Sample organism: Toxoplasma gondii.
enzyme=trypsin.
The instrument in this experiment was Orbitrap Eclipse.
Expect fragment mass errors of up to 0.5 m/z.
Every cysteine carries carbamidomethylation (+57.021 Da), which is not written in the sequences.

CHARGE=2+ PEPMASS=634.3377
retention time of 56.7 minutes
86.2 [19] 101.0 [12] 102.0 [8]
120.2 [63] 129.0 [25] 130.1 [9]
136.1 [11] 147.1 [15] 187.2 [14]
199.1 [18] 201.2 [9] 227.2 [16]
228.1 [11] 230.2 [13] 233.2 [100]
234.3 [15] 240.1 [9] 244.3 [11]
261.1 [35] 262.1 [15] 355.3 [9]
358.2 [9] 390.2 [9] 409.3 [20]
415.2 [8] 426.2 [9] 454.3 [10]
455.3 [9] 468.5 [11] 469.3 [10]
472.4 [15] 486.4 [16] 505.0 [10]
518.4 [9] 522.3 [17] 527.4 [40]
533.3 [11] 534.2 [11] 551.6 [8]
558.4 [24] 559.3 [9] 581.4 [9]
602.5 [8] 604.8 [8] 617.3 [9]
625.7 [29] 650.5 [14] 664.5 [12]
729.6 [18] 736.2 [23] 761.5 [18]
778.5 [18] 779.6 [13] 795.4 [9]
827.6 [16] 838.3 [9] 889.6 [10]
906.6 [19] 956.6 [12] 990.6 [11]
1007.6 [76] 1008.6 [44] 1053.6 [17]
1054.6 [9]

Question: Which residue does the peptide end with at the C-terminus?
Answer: Lysine (K).

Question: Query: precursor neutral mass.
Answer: A neutral mass of 1266.661 Da follows from (m/z − 1.00728) × 2.

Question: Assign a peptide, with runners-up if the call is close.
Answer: FITQQQLFDK
Confidence: high

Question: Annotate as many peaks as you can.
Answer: 233.2 is a2, 1007.6 is y8, 1008.6 is y8 M+1, 261.1 is b2, 625.7 is p-H2O^2+, 409.3 is y3, 86.2 is immonium L/I, 906.6 is y7, 761.5 is y6-NH3, 778.5 is y6, 522.3 is y4, 147.1 is y1, 472.4 is b4-H2O, 650.5 is y5

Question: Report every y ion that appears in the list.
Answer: y1, y3, y4, y5, y6, y7 and y8.

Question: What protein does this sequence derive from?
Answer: Uncharacterized protein (TGME49_266630, A0A125YLZ6), residues 444 to 453.